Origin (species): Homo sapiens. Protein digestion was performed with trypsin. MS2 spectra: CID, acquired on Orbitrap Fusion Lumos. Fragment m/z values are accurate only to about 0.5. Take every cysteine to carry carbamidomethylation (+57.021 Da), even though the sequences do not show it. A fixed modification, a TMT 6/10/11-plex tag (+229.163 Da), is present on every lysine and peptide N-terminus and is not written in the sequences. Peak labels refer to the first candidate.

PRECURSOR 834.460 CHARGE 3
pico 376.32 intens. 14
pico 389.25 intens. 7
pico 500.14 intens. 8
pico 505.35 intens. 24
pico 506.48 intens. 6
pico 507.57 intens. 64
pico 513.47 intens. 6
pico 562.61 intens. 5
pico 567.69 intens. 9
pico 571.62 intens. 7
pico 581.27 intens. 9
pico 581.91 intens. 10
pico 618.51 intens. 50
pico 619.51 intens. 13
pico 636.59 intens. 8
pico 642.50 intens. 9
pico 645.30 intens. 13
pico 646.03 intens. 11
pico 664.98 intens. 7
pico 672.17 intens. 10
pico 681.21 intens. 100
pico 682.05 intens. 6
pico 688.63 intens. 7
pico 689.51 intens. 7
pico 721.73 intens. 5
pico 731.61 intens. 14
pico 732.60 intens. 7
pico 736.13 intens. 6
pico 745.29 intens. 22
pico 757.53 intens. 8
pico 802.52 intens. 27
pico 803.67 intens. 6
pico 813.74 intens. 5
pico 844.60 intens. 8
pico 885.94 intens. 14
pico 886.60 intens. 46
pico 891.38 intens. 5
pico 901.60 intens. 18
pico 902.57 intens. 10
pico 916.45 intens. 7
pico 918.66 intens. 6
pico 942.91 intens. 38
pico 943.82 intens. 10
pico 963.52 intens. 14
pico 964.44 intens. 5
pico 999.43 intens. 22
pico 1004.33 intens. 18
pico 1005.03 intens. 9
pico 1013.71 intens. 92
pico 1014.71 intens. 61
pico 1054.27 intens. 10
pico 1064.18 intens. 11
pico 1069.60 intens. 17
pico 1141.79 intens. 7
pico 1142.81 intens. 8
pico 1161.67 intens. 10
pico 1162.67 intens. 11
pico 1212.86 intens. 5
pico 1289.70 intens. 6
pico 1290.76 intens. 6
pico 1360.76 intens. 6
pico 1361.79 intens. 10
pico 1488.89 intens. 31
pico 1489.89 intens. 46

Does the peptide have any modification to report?
The answer is no.

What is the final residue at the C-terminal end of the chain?
K, that is, lysine.

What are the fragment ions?
376.32 y1 | 505.35 y2 | 618.51 y3 | 731.61 y4 | 802.52 y5 | 1013.71 y7 | 507.57 y7^2 | 1141.79 y8 | 571.62 y8^2 | 1212.86 y9 | 513.47 b3 | 642.50 b4 | 757.53 b5 | 844.60 b6 | 901.60 b7 | 1161.67 b9 | 581.27 b9^2 | 1289.70 b10 | 645.30 b10^2 | 1360.76 b11 | 681.21 b11^2 | 1488.89 b12 | 745.29 b12^2 | 885.94 b15^2 | 942.91 b16^2 | 999.43 b17^2 | 636.59 b10-H2O^2 | 672.17 b11-H2O^2 | 736.13 b12-H2O^2 | 506.48 y2 iso1 | 619.51 y3 iso1 | 732.60 y4 iso1 | 803.67 y5 iso1 | 902.57 b7 iso1 | 1014.71 y7 iso1

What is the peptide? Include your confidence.
IGIEDSGPYQAQPNAILEK
Confidence in the match: 99%

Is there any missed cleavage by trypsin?
The peptide contains none.

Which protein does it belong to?
Ceramide synthase 5 (CERS5, Q8N5B7), residues 76 to 94.

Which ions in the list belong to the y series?
y1, y2, y3, y4, y5, y7, y8 and y9.

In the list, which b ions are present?
b3, b4, b5, b6, b7, b9, b10, b11, b12, b15, b16 and b17.